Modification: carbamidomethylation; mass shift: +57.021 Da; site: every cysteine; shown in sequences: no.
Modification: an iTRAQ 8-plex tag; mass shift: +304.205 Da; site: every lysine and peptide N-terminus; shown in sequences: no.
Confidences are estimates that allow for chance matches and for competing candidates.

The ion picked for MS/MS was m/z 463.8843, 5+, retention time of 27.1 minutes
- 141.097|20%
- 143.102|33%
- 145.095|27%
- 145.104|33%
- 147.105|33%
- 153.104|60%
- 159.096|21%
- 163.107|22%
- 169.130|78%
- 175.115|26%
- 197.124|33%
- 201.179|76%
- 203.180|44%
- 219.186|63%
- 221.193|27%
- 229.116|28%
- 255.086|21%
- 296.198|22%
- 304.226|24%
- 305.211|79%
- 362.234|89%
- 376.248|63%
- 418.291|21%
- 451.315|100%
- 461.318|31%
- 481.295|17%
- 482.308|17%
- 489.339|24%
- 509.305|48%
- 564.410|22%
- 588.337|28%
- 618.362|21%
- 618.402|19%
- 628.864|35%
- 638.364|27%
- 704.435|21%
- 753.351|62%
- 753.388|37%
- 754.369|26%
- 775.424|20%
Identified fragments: 296.20 int(PVV), 362.23 b1, 451.32 y1, 509.31 b2, 564.41 y2, 618.40 y3-NH3, 628.86 b6^2, 753.39 b4
Hits:
1) GFEDAKPVVEALK: 0.90
Mods: only the fixed ones | Molecular formula: C85[13C]21H175N24[15N]3O29 | Mass error: +8.0 ppm | Explained intensity: 25% | Cleavages seen: 6 of 12 | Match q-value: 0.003

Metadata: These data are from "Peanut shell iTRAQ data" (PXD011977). The biological source of the sample is Arachis hypogaea. Sample details: run type: fraction series; material: shell; extract: high-pH reversed-phase peptide fraction; itraq channels: mixed treatment conditions. The peptides result from digestion with trypsin. These spectra were measured on TripleTOF 5600.